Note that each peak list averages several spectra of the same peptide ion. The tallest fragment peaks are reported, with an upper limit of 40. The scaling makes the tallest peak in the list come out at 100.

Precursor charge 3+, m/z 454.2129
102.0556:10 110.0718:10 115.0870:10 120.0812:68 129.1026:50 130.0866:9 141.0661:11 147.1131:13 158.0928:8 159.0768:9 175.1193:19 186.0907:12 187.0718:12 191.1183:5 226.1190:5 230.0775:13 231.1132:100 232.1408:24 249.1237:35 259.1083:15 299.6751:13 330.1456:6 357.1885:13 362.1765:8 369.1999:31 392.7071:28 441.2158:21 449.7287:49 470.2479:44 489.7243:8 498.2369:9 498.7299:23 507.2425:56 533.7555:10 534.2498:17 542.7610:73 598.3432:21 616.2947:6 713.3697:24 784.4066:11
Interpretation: EFADNADKTHGR 99%
Intensity explained: 77%
Cleavages seen: 11 of 11
From protein: Respiratory nitrate reductase 1 alpha chain (narG, P09152)
Taxon: Escherichia coli
Order not fixed by the main ion series: none
Peak labels:
- 102.06: a1
- 110.07: imm. H
- 120.08: imm. F
- 158.09: y1-NH3
- 159.08: AD-CO internal
- 175.12: y1
- 186.09: NA internal
- 187.07: AD internal
- 230.08: DN internal
- 232.14: y2
- 249.12: a2
- 259.11: b2-H2O
- 299.68: y5^2
- 330.15: b3-H2O
- 357.19: y6^2
- 362.18: y10^3
- 369.20: y3
- 392.71: y7^2
- 441.22: y8-NH3^2
- 449.73: y8^2
- 470.25: y4
- 498.24: y9-H2O^2
- 498.73: y9-NH3^2
- 507.24: y9^2
- 533.76: y10-H2O^2
- 534.25: y10-NH3^2
- 542.76: y10^2
- 598.34: y5
- 616.29: y11^2
- 713.37: y6
- 784.41: y7

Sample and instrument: The specimen is from Escherichia coli. Precursor fragmentation: HCD.